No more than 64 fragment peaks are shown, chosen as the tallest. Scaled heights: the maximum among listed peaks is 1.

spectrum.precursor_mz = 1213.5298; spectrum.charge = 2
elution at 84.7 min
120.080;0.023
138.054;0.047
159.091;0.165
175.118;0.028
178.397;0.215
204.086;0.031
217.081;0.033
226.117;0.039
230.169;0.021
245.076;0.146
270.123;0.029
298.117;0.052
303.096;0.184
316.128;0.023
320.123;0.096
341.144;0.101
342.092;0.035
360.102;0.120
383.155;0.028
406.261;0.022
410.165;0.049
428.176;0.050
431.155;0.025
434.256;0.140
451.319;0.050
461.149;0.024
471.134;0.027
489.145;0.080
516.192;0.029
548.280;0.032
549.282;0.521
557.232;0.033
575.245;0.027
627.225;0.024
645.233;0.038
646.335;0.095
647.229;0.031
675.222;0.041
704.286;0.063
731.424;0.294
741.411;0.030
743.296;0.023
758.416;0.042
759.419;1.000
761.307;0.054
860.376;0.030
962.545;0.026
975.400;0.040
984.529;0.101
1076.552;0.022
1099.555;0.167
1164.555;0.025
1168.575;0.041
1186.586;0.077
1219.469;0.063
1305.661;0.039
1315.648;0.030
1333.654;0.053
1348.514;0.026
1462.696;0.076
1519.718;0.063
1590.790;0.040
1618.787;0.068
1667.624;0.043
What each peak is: y2 (320.123), y14 (1667.624), b1 (434.256), b2 (549.282), b3 (646.335), b4 (759.419), b6 (984.529), b7 (1099.555), b8 (1186.586), b9 (1333.654), b10 (1462.696), b11 (1519.718), b12 (1618.787), y3-H2O (431.155), y5-H2O (675.222), b4-H2O (741.411), b8-H2O (1168.575), b9-H2O (1315.648), a1 (406.261), a4 (731.424), a9 (1305.661), a12 (1590.790), internal DE-CO (217.081), internal PQ (226.117), internal DE (245.076), internal EW-H2O (298.117), internal EW (316.128), internal PQD (341.144), internal DED-H2O (342.092), internal DED (360.102), internal PQDS (428.176), internal DEDE (489.145), internal PQDSF (575.245), internal PQDSFE (704.286), Imm-F (120.080), Imm-W (159.091)
Plausible peptides:
* [TMTpro]-EDPLPQDSFEGVDEDEWD - high, 99%
PTMs: a TMTpro tag on the N-terminus | Intensity explained: 76% | Backbone bonds with an ion: 12 of 17 | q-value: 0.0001 | From protein: Coronin-7 (CORO7, P57737) | Measured neutral mass: 2425.045 Da | Order not shown by the fragments: P5-Q6, D13-E16, W17-D18

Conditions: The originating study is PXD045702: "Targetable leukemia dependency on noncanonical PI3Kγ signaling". Biological source: Homo sapiens. Conditions of this sample: extract: phosphopeptide enrichment (Fe-NTA). Enzyme: trypsin. Instrument: Orbitrap Fusion Lumos; fragmentation: HCD.